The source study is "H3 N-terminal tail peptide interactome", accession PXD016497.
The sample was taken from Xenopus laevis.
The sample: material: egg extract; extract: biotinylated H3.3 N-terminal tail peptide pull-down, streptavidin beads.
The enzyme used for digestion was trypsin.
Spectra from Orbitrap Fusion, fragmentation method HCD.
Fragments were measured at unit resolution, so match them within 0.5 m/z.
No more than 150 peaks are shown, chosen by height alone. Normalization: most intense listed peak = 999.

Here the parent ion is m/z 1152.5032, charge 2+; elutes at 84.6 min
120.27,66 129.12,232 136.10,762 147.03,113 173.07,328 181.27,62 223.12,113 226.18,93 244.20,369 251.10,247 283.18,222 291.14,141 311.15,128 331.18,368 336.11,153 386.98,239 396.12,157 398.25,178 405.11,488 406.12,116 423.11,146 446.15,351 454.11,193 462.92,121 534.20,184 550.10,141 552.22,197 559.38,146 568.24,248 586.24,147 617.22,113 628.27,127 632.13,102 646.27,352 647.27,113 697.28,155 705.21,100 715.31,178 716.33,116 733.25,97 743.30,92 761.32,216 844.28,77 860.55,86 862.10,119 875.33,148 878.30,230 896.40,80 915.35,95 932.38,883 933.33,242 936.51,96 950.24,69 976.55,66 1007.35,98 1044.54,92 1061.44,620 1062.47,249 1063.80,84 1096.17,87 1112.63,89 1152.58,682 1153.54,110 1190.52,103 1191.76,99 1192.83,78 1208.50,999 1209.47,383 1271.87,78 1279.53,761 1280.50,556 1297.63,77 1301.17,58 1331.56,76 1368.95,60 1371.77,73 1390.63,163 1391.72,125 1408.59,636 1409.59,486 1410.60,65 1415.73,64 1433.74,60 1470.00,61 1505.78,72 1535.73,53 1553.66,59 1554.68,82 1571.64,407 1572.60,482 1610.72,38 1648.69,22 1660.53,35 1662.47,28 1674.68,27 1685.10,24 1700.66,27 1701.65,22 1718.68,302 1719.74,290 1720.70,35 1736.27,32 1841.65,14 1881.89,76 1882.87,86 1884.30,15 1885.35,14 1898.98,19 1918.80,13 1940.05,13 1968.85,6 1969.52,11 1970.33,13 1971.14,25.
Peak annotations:
mz,ion
147.03,y1 +K
244.20,y2 +P
331.18,y3 +S
446.15,y4 +D
559.38,y5 +I
646.27,y6 +S
761.32,y7 +D
875.33,y8 +N
932.38,y9 +G
1061.44,y10 +E
1208.50,y11 +F
1279.53,y12 +A
1408.59,y13 +E
1571.64,y14 +Y
1718.68,y15 +F
1881.89,y16 +Y
1968.85,y17 +S
173.07,b2 +TA
336.11,b3 +Y
423.11,b4 +S
586.24,b5 +Y
733.25,b6 +F
896.40,b7 +Y
129.12,y1-H2O
226.18,y2-H2O
628.27,y6-H2O
743.30,y7-H2O
915.35,y9-NH3
1190.52,y11-H2O
1390.63,y13-H2O
1553.66,y14-H2O
1554.68,y14-NH3
1700.66,y15-H2O
405.11,b4-H2O
568.24,b5-H2O
715.31,b6-H2O
878.30,b7-H2O
1007.35,b8-H2O
1841.65,b16-NH3
705.21,a6 or y13 2+
136.10,Y immonium
406.12,b4-H2O isotope
647.27,y6 isotope
933.33,y9 isotope
1062.47,y10 isotope
1209.47,y11 isotope
1280.50,y12 isotope
1391.72,y13-H2O isotope
1409.59,y13 isotope
1572.60,y14 isotope
1719.74,y15 isotope
1882.87,y16 isotope
Proposed peptide: TAYSYFYEAFEGNDSIDSPK
Probability: 0.99
Elemental formula: C105H142N22O37
Backbone bonds with an ion: 18 of 19
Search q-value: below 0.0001